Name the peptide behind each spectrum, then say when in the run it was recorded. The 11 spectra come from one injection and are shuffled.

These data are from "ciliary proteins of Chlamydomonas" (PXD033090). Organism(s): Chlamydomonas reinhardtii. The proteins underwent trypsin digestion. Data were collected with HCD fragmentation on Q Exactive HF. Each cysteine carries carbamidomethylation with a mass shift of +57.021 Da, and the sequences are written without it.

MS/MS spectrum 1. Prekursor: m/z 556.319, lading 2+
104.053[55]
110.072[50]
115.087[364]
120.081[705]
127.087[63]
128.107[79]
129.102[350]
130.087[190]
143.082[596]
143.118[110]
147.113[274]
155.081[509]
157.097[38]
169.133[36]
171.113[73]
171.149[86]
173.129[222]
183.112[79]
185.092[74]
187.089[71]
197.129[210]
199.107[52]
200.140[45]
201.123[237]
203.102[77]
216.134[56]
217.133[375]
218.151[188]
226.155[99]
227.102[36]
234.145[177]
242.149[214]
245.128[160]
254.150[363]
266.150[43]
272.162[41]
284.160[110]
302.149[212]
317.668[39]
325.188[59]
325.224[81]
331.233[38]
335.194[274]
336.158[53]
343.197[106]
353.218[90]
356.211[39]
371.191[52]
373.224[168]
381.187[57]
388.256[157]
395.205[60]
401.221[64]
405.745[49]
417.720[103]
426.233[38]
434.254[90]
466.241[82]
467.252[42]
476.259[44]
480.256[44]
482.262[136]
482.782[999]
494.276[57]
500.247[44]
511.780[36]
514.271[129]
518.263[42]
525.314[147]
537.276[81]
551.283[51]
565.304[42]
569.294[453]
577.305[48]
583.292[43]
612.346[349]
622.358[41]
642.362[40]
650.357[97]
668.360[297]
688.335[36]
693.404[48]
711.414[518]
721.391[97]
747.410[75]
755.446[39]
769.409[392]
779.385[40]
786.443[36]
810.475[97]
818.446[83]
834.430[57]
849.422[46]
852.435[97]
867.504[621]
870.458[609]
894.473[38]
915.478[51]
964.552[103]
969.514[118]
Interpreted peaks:
147.113 → y1 +K
218.151 → y2 +A
331.233 → y3 +L
388.256 → y4 +G
525.314 → y5 +H
612.346 → y6 +S
711.414 → y7 +V
356.211 → y7++
810.475 → y8 +V
405.745 → y8++
867.504 → y9 +G
434.254 → y9++
964.552 → y10 +P
482.782 → y10++
245.128 → b2 +FP
302.149 → b3 +G
401.221 → b4 +V
894.473 → b9
129.102 → y1-H2O
130.087 → y1-NH3
200.140 → y2-H2O
201.123 → y2-NH3
693.404 → y7-H2O
217.133 → a2
373.224 → a4
242.149 → internal GLA
254.150 → internal PGV
343.197 → internal GVVS
353.218 → internal PGVV
381.187 → internal VSHG
395.205 → internal SHGL
577.305 → internal PGVVSH
110.072 → imm H
120.081 → imm F
Peptide: FPGVVSHGLAK (99%)
Recorded at 41.0 min

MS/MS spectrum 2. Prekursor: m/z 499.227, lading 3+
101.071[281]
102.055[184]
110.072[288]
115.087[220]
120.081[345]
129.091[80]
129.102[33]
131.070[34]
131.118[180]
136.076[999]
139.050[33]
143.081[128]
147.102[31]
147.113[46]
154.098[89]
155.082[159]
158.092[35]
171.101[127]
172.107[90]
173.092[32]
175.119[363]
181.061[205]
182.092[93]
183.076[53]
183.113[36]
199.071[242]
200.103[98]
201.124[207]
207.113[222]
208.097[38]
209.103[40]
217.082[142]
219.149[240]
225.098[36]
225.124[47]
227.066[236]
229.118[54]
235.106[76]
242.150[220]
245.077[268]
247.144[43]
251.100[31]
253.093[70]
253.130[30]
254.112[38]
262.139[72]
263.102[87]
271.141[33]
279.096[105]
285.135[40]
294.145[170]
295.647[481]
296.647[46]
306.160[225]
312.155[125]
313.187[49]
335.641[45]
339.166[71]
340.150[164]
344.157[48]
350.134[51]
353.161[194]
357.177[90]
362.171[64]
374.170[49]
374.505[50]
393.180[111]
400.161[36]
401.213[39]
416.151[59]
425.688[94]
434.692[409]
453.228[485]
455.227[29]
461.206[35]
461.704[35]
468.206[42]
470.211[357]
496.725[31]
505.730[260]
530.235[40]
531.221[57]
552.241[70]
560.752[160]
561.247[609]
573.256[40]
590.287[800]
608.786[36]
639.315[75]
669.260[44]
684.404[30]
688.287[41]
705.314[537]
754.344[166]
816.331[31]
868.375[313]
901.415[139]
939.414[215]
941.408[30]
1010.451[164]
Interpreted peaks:
175.119 → y1 +R
306.160 → y2 +M
453.228 → y3 +F
590.287 → y4 +H
295.647 → y4++
705.314 → y5 +D
353.161 → y5++
868.375 → y6 +Y
434.692 → y6++
939.414 → y7 +A
470.211 → y7++
1010.451 → y8 +A
505.730 → y8++
245.077 → b2 +ED
158.092 → y1-NH3
573.256 → y4-NH3
688.287 → y5-NH3
344.157 → y5-H2O++
425.688 → y6-H2O++
461.206 → y7-H2O++
496.725 → y8-H2O++
560.752 → y9-H2O++
561.247 → y9-NH3++
227.066 → b2-H2O
340.150 → b3-H2O
468.206 → b4-H2O
102.055 → a1
217.082 → a2
115.087 → internal AA-CO
143.081 → internal AA
172.107 → internal QA-CO
200.103 → internal QA
201.124 → internal DL-CO
207.113 → internal AY-CO
225.098 → internal DH-CO
229.118 → internal DL
235.106 → internal AY
242.150 → internal LQ
251.100 → internal YD-CO
253.093 → internal DH
271.141 → internal QAA
279.096 → internal YD
285.135 → internal HF
313.187 → internal LQA
350.134 → internal AYD
357.177 → internal DLQ
400.161 → internal DHF
101.071 → imm Q
110.072 → imm H
120.081 → imm F
136.076 → imm Y
461.704 → y7-H2O++ iso1
Peptide: EDLQAAYDHFMR (99%)
Recorded at 96.7 min

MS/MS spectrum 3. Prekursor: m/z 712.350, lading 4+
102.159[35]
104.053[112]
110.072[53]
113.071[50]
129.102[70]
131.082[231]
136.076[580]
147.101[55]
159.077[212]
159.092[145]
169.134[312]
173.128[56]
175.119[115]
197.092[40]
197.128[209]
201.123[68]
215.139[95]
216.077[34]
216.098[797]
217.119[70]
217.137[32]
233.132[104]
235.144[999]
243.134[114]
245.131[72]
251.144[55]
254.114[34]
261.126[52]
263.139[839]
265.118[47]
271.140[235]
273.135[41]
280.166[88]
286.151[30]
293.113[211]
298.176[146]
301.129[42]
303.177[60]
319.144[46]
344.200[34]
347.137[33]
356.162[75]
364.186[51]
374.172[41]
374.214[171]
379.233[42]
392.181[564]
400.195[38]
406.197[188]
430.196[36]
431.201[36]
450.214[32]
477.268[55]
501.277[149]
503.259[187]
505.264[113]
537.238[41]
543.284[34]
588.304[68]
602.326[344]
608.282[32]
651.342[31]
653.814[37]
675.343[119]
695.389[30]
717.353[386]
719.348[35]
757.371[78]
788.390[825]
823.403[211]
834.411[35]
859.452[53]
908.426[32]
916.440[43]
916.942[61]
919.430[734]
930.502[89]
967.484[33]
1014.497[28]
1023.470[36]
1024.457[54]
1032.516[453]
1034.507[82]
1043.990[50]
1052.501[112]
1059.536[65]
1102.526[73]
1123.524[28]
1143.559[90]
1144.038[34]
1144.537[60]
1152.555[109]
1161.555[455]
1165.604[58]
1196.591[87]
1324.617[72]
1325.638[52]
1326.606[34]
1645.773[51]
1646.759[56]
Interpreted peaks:
175.119 → y1 +R
303.177 → y3 +AG
501.277 → y5 +PT
251.144 → y5++
588.304 → y6 +S
675.343 → y7 +S
859.452 → y9 +AL
930.502 → y10 +A
1059.536 → y11 +E
1196.591 → y12 +H
1645.773 → y16
823.403 → y16++
916.440 → y17++ +W
1052.501 → y20++ +GNT
1152.555 → y22++ +TV
159.077 → b2 +SA
216.098 → b3 +G
347.137 → b4 +M
286.151 → y3-NH3
1043.990 → y20-NH3++
1143.559 → y22-H2O++
1144.038 → y22-NH3++
131.082 → a2
319.144 → a4
271.140 → internal VGN
280.166 → internal PVT-H2O
298.176 → internal PVT
104.053 → imm M
110.072 → imm H
159.092 → imm W
916.942 → y17++ iso1
1144.537 → y22-NH3++ iso1
Peptide: SAGMPVTVGNTWPSHQHEAALSSPTAGR (99%)
Recorded at 92.1 min

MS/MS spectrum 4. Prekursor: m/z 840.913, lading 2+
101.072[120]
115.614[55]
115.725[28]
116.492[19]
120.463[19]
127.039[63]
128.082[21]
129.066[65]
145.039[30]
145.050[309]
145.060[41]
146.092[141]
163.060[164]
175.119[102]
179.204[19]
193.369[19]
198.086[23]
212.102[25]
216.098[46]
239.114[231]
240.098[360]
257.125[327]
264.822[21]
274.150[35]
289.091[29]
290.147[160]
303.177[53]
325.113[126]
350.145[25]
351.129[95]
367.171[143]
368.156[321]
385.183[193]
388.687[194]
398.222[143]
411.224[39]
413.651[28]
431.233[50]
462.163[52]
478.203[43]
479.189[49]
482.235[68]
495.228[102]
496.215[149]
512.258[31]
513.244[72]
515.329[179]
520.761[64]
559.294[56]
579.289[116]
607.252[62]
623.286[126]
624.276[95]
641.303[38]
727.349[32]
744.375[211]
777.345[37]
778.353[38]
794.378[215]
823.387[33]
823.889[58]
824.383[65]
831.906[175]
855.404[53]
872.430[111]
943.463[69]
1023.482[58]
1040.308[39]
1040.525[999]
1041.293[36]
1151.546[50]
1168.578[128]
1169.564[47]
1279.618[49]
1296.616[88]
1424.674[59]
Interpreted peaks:
175.119 → y1 +R
303.177 → y2 +Q
431.233 → y3 +Q
559.294 → y4 +Q
744.375 → y6 +GQ
872.430 → y7 +Q
943.463 → y8 +A
1040.525 → y9 +P
520.761 → y9++
1168.578 → y10 +Q
1424.674 → y12 +QQ
257.125 → b2 +QQ
385.183 → b3 +Q
513.244 → b4 +Q
641.303 → b5 +Q
727.349 → y6-NH3
855.404 → y7-NH3
1023.482 → y9-NH3
512.258 → y9-NH3++
1151.546 → y10-NH3
1279.618 → y11-NH3
239.114 → b2-H2O
240.098 → b2-NH3
367.171 → b3-H2O
368.156 → b3-NH3
495.228 → b4-H2O
496.215 → b4-NH3
623.286 → b5-H2O
624.276 → b5-NH3
101.072 → a1
831.906 → prec-H2O++
482.235 → internal QQQP
Peptide: QQQQQPAQGQQQQR (99%)
Recorded at 4.5 min

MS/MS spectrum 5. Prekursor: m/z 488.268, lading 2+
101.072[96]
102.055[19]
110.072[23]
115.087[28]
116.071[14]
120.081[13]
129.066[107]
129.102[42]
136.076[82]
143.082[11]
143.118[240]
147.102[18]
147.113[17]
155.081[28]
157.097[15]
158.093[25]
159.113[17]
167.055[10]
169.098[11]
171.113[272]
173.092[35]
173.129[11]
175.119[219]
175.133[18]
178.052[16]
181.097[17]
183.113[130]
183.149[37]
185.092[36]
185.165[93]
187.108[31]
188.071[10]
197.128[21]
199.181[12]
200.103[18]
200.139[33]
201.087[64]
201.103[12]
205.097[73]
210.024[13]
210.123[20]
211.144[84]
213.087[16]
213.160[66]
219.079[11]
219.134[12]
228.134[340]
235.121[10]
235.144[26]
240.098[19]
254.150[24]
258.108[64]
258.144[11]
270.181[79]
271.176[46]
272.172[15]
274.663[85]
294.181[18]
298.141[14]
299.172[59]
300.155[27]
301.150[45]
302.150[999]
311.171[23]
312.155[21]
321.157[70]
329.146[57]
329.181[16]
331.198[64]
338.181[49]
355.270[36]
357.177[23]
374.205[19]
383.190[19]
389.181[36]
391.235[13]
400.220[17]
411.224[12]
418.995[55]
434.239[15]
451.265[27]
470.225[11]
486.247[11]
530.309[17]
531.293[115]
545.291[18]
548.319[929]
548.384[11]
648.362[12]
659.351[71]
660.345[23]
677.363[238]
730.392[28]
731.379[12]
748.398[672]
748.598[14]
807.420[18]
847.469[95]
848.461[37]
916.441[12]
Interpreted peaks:
175.119 → y1 +R
338.181 → y2 +Y
451.265 → y3 +L
548.319 → y4 +P
274.663 → y4++
677.363 → y5 +E
748.398 → y6 +A
847.469 → y7 +V
129.066 → b2 +GA
228.134 → b3 +V
299.172 → b4 +A
158.093 → y1-NH3
321.157 → y2-NH3
434.239 → y3-NH3
530.309 → y4-H2O
531.293 → y4-NH3
659.351 → y5-H2O
730.392 → y6-H2O
731.379 → y6-NH3
210.123 → b3-H2O
101.072 → a2
200.139 → a3
271.176 → a4
143.118 → internal AV-CO
171.113 → internal AV
173.092 → internal AE-CO
183.149 → internal PL-CO
201.087 → internal AE
211.144 → internal PL
298.141 → internal AEP
300.155 → internal VAE
374.205 → internal PLY
411.224 → internal AEPL
102.055 → imm E
136.076 → imm Y
Peptide: GAVAEPLYR (99%)
Recorded at 28.3 min

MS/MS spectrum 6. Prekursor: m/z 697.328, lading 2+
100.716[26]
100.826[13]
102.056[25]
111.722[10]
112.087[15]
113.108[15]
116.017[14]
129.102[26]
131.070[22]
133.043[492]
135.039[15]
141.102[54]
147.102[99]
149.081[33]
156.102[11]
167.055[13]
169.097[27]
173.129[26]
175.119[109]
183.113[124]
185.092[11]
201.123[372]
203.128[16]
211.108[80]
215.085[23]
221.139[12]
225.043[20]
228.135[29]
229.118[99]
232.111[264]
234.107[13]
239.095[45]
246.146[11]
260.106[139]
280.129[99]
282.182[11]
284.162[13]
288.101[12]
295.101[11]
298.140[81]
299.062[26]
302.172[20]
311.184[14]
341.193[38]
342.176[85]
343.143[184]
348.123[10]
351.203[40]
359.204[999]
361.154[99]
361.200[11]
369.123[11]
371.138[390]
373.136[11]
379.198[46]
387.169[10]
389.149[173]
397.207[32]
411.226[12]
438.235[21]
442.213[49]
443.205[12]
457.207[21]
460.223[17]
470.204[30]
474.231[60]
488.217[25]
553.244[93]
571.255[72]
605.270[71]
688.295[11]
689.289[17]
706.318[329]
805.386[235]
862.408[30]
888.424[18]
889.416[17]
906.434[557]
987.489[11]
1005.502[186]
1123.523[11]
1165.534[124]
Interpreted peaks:
175.119 → y1 +R
359.204 → y3 +PS
474.231 → y4 +D
605.270 → y5 +M
706.318 → y6 +T
805.386 → y7 +V
906.434 → y8 +T
1005.502 → y9 +V
1165.534 → y10 +C
229.118 → b2 +EV
389.149 → b3 +C
488.217 → b4 +V
341.193 → y3-H2O
342.176 → y3-NH3
457.207 → y4-NH3
689.289 → y6-NH3
888.424 → y8-H2O
889.416 → y8-NH3
987.489 → y9-H2O
211.108 → b2-H2O
371.138 → b3-H2O
470.204 → b4-H2O
571.255 → b5-H2O
102.056 → a1
201.123 → a2
361.154 → a3
460.223 → a4
185.092 → internal PS
232.111 → internal VC-CO
260.106 → internal VC
284.162 → internal TVT-H2O
302.172 → internal TVT
348.123 → internal TMD
112.087 → imm R-NH3
133.043 → imm C(cam)
Peptide: EVCVTVTMDPSR (99%)
Recorded at 66.2 min

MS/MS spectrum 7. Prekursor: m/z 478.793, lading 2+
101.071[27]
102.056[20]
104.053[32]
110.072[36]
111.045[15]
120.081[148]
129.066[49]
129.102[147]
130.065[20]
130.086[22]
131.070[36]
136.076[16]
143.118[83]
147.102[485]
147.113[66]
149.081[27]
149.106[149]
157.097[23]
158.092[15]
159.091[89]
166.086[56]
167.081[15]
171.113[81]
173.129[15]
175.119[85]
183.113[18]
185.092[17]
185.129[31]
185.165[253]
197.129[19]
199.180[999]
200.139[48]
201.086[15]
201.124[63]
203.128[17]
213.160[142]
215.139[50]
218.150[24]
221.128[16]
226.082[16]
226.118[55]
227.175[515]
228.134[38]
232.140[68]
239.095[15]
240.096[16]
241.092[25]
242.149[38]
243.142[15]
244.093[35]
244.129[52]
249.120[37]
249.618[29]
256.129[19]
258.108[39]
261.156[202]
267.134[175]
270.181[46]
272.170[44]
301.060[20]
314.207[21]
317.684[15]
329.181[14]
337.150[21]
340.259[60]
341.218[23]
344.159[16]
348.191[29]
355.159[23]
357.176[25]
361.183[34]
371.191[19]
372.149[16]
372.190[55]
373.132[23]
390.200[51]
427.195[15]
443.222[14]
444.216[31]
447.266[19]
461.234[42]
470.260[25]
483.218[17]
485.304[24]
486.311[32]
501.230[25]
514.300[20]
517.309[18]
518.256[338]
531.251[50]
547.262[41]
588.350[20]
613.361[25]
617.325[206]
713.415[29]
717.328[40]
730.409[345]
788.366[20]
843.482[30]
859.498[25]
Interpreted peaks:
147.113 → y1 +K
261.156 → y2 +N
390.200 → y3 +E
461.234 → y4 +A
518.256 → y5 +G
617.325 → y6 +V
730.409 → y7 +L
227.175 → b2 +LI
340.259 → b3 +L
129.102 → y1-H2O
130.086 → y1-NH3
244.129 → y2-NH3
372.190 → y3-H2O
443.222 → y4-H2O
501.230 → y5-NH3
199.180 → a2
101.071 → internal GA-CO
129.066 → internal GA
157.097 → internal VG
185.165 → internal LV-CO
201.086 → internal AE
213.160 → internal LV
226.082 → internal EN-H2O
228.134 → internal VGA
240.096 → internal GAE-H2O
244.093 → internal EN
258.108 → internal GAE
270.181 → internal LVG
341.218 → internal LVGA
357.176 → internal VGAE
372.149 → internal GAEN
102.056 → imm E
Peptide: LILVGAENK (99%)
Recorded at 43.8 min

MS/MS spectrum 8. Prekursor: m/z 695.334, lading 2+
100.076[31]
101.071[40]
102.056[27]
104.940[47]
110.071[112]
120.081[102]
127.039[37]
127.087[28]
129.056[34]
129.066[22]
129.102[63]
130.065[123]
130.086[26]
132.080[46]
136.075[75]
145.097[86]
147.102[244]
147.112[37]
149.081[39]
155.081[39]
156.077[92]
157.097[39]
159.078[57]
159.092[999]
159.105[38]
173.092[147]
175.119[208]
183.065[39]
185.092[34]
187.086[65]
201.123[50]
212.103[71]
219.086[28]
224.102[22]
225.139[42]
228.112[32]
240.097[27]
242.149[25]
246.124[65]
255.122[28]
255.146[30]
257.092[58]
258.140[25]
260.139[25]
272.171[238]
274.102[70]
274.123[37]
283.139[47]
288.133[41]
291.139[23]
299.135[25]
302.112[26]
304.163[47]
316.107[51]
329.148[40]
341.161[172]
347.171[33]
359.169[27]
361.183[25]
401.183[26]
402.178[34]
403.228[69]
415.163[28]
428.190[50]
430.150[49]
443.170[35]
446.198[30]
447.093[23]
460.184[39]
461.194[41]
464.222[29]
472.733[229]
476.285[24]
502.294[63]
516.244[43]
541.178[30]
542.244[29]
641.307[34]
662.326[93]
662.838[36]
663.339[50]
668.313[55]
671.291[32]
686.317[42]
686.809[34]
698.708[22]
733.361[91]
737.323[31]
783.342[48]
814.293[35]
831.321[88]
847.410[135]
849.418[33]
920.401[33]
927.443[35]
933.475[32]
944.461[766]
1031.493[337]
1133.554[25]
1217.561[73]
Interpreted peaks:
175.119 → y1 +R
304.163 → y2 +E
403.228 → y3 +V
502.294 → y4 +V
662.326 → y5 +C
733.361 → y6 +A
847.410 → y7 +N
944.461 → y8 +P
472.733 → y8++
1031.493 → y9 +S
516.244 → y9++
1217.561 → y10 +W
173.092 → b2 +AT
359.169 → b3 +W
446.198 → b4 +S
927.443 → y8-NH3
464.222 → y8-NH3++
155.081 → b2-H2O
341.161 → b3-H2O
428.190 → b4-H2O
145.097 → a2
686.317 → prec-H2O++
686.809 → prec-NH3++
157.097 → internal SP-CO
185.092 → internal SP
212.103 → internal PN
260.139 → internal TW-CO
283.139 → internal PNA
288.133 → internal TW
299.135 → internal SPN
443.170 → internal PNAC
641.307 → internal PNACVV
102.056 → imm E
159.092 → imm W
Peptide: ATWSPNACVVER (99%)
Recorded at 61.0 min

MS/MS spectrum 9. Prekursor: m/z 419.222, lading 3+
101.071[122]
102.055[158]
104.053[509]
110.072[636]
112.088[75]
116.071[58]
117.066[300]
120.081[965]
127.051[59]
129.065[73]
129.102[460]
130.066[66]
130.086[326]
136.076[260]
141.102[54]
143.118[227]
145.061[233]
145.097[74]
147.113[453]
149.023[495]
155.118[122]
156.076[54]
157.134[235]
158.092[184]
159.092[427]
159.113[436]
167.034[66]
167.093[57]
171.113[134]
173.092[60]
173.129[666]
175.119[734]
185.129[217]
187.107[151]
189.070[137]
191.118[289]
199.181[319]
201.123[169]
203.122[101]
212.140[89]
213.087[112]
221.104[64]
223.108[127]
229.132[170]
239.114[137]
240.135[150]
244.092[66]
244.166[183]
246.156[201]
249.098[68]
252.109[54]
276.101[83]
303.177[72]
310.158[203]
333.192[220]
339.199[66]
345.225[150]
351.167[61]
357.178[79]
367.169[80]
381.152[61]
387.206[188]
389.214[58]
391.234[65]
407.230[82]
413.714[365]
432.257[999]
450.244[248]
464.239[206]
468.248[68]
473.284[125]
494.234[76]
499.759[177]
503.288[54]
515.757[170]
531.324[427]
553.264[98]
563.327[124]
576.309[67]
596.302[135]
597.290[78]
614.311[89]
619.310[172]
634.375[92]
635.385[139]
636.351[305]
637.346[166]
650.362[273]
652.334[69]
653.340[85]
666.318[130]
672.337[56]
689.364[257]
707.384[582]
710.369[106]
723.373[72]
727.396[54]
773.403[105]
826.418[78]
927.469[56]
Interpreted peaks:
147.113 → y1 +K
333.192 → y2 +W
689.364 → y5 +NEL
826.418 → y6 +H
413.714 → y6++
927.469 → y7 +T
464.239 → y7++
499.759 → y8++ +A
145.061 → b2 +GS
129.102 → y1-H2O
130.086 → y1-NH3
672.337 → y5-NH3
127.051 → b2-H2O
240.135 → b3-H2O
117.066 → a2
357.178 → internal NEL
381.152 → internal HNE
494.234 → internal HNEL
102.055 → imm E
110.072 → imm H
159.092 → imm W
Peptide: GSLATHNELWK (99%)
Likely co-fragmented peptide: MGSLFQR, charge 2, m/z 419.72; its peaks: y1 175.119, b2 189.070, b3 276.101, y2 303.177, y3 450.244, y4 563.327, y5 650.362, y6 707.384
Recorded at 33.9 min

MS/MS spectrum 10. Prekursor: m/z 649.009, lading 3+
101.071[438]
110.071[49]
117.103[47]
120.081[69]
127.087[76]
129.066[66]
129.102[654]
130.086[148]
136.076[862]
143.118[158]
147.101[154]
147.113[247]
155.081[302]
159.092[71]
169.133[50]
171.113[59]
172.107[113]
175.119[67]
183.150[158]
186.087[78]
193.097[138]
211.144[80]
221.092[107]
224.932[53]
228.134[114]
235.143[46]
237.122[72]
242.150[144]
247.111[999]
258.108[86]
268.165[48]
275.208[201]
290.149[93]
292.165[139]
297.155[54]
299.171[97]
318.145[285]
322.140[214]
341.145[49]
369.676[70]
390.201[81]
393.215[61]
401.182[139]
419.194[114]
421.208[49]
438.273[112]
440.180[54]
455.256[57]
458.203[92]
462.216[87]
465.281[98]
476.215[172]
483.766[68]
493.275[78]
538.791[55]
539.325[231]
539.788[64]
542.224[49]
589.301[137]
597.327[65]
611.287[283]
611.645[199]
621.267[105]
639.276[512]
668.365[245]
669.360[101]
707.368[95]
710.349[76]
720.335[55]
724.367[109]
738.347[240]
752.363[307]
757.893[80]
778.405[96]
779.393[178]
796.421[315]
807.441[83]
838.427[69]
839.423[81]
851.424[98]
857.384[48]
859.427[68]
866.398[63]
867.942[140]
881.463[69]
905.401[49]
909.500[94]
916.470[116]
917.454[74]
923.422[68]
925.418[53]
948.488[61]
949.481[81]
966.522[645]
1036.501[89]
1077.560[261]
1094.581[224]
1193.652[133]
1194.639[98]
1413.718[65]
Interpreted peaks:
147.113 → y1 +K
275.208 → y2 +K
438.273 → y3 +Y
539.325 → y4 +T
668.365 → y5 +E
796.421 → y6 +Q
909.500 → y7 +L
455.256 → y7++
966.522 → y8 +G
483.766 → y8++
1094.581 → y9 +Q
1193.652 → y10 +V
597.327 → y10++
1413.718 → y12 +GY
707.368 → y12++
757.893 → y13++ +T
839.423 → y14++ +Y
867.942 → y15++ +G
916.470 → y16++ +P
211.144 → b2 +IP
268.165 → b3 +G
589.301 → b6 +YTG
752.363 → b7 +Y
851.424 → b8 +V
1036.501 → b10 +QG
129.102 → y1-H2O
130.086 → y1-NH3
778.405 → y6-H2O
779.393 → y6-NH3
390.201 → y6-NH3++
949.481 → y8-NH3
1077.560 → y9-NH3
538.791 → y9-H2O++
859.427 → y15-NH3++
183.150 → a2
724.367 → a7
127.087 → internal PG-CO
143.118 → internal GL-CO
155.081 → internal PG
171.113 → internal GL
186.087 → internal QG
193.097 → internal GY-CO
221.092 → internal GY
228.134 → internal VQ
242.150 → internal LQ
258.108 → internal QE
292.165 → internal YK
299.171 → internal QGL
318.145 → internal PGY
322.140 → internal GYT
393.215 → internal TYK
419.194 → internal PGYT
421.208 → internal TGYV
476.215 → internal PGYTG
639.276 → internal PGYTGY
101.071 → imm Q
136.076 → imm Y
Peptide: IPGYTGYVQGLQETYKK (99%)
Recorded at 102.3 min

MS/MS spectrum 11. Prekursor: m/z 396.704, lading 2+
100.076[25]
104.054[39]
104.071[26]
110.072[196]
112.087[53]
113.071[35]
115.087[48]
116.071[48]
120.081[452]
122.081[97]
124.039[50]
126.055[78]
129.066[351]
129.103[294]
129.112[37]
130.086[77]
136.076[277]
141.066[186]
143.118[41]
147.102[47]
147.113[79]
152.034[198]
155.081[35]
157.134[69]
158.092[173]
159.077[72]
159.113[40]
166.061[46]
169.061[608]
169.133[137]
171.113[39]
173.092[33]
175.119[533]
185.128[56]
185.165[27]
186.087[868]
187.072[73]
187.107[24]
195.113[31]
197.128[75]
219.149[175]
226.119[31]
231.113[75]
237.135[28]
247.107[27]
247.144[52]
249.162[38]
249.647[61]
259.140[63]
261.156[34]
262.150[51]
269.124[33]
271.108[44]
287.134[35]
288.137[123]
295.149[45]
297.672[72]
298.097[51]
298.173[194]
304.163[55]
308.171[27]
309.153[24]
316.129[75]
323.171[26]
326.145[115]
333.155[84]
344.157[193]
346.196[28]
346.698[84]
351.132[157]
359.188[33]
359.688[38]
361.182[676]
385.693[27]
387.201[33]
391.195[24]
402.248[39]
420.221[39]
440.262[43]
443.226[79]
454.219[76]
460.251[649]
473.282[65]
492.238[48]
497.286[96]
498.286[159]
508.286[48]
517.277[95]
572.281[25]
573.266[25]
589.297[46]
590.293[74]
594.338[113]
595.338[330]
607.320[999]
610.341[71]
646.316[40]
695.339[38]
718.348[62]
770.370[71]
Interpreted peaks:
175.119 → y1 +R
304.163 → y2 +E
361.182 → y3 +G
460.251 → y4 +V
607.320 → y5 +F
186.087 → b2 +GQ
333.155 → b3 +F
287.134 → y2-NH3
344.157 → y3-NH3
443.226 → y4-NH3
590.293 → y5-NH3
718.348 → y6-NH3
359.188 → y6-H2O++
169.061 → b2-NH3
316.129 → b3-NH3
158.092 → a2
159.077 → internal GE-CO
187.072 → internal GE
219.149 → internal FV-CO
247.144 → internal FV
112.087 → imm R-NH3
120.081 → imm F
129.112 → imm R
Peptide: GQFVGER (99%)
Recorded at 8.2 min